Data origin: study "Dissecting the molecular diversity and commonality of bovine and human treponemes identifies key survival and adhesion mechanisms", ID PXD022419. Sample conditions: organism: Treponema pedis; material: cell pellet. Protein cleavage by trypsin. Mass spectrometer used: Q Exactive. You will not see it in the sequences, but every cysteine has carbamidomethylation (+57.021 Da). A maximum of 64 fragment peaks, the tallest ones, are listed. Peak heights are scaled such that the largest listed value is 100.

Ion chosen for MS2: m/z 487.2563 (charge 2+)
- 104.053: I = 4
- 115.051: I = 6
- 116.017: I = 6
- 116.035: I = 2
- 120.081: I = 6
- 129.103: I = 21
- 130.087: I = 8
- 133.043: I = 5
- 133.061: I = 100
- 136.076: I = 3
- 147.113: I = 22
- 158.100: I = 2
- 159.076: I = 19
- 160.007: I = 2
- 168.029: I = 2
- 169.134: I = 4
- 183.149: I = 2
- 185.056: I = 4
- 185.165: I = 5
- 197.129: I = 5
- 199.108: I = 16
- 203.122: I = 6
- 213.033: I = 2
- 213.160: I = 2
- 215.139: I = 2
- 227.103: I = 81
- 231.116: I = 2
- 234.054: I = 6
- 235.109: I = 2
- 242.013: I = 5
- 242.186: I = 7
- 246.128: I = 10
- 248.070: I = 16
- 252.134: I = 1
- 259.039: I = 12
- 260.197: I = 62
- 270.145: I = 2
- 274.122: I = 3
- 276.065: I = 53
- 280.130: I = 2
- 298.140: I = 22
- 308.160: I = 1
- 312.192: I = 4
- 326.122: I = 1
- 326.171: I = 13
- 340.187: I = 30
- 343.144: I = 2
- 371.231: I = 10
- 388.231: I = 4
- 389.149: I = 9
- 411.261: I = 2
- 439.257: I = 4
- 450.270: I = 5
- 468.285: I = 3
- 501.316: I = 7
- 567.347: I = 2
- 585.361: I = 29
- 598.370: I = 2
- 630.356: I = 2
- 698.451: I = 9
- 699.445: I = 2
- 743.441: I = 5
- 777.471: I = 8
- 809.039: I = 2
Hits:
- DCLVPEIK 0.95
Calculated mass: 972.4950 Da
Matched intensity: 44%
Observed mass: 972.498 Da
Annotated peaks:
- 104.053: I = 4 "?"
- 115.051: I = 6 "?"
- 116.017: I = 6 "?"
- 116.035: I = 2 "?"
- 120.081: I = 6 "?"
- 129.103: I = 21 "y1-18"
- 130.087: I = 8 "y1-17"
- 133.043: I = 5 "imm C(cam)"
- 133.061: I = 100 "?"
- 136.076: I = 3 "?"
- 147.113: I = 22 "y1"
- 158.100: I = 2 "?"
- 159.076: I = 19 "?"
- 160.007: I = 2 "?"
- 168.029: I = 2 "?"
- 169.134: I = 4 "?"
- 183.149: I = 2 "?"
- 185.056: I = 4 "?"
- 185.165: I = 5 "?"
- 197.129: I = 5 "?"
- 199.108: I = 16 "?"
- 203.122: I = 6 "?"
- 213.033: I = 2 "?"
- 213.160: I = 2 "?"
- 215.139: I = 2 "?"
- 227.103: I = 81 "?"
- 231.116: I = 2 "?"
- 234.054: I = 6 "?"
- 235.109: I = 2 "?"
- 242.013: I = 5 "?"
- 242.186: I = 7 "y2-18"
- 246.128: I = 10 "?"
- 248.070: I = 16 "a2"
- 252.134: I = 1 "?"
- 259.039: I = 12 "?"
- 260.197: I = 62 "y2"
- 270.145: I = 2 "?"
- 274.122: I = 3 "?"
- 276.065: I = 53 "b2"
- 280.130: I = 2 "?"
- 298.140: I = 22 "?"
- 308.160: I = 1 "internal VPE-18"
- 312.192: I = 4 "?"
- 326.122: I = 1 "?"
- 326.171: I = 13 "internal VPE"
- 340.187: I = 30 "internal PEI"
- 343.144: I = 2 "?"
- 371.231: I = 10 "y3-18"
- 388.231: I = 4 "?"
- 389.149: I = 9 "b3"
- 411.261: I = 2 "?"
- 439.257: I = 4 "internal LVPE"
- 450.270: I = 5 "?"
- 468.285: I = 3 "y4-18"
- 501.316: I = 7 "?"
- 567.347: I = 2 "y5-18"
- 585.361: I = 29 "y5"
- 598.370: I = 2 "?"
- 630.356: I = 2 "?"
- 698.451: I = 9 "y6"
- 699.445: I = 2 "?"
- 743.441: I = 5 "?"
- 777.471: I = 8 "?"
- 809.039: I = 2 "?"
Probable co-eluting peptide: MVLEIVNR [z=2] - b2 231.116, y3 388.231, y4 501.316, y5 630.356, y6 743.441